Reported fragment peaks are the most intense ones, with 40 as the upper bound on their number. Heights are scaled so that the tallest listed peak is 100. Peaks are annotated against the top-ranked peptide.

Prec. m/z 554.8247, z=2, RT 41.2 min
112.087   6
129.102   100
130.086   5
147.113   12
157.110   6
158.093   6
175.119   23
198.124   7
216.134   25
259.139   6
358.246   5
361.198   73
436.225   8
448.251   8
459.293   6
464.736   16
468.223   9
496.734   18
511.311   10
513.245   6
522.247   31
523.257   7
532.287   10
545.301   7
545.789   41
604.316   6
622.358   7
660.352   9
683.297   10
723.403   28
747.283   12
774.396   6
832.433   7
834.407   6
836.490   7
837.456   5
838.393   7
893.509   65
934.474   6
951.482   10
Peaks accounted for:
147.113	y1
459.293	y4
622.358	y5
723.403	y6
836.490	y7
893.509	y8
511.311	y9^2
216.134	b2
361.198	b7^2
129.102	y1-18
130.086	y1-17
198.124	b2-18
What it could be:
- SKGITYAQLK, 0.90
Modified residues: none
Calculated monoisotopic mass: 1107.6288 Da
Precursor error: +5.4 ppm
Bonds covered: 8 of 9
Precursor neutral mass: 1107.635 Da
Stretches of unproven order: Q8-L9

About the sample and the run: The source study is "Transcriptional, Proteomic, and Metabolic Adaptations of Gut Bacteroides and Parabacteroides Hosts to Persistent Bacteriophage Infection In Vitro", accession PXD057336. Enzyme: trypsin. For these measurements the instrument was Orbitrap Exploris 480 and fragmentation was done by HCD.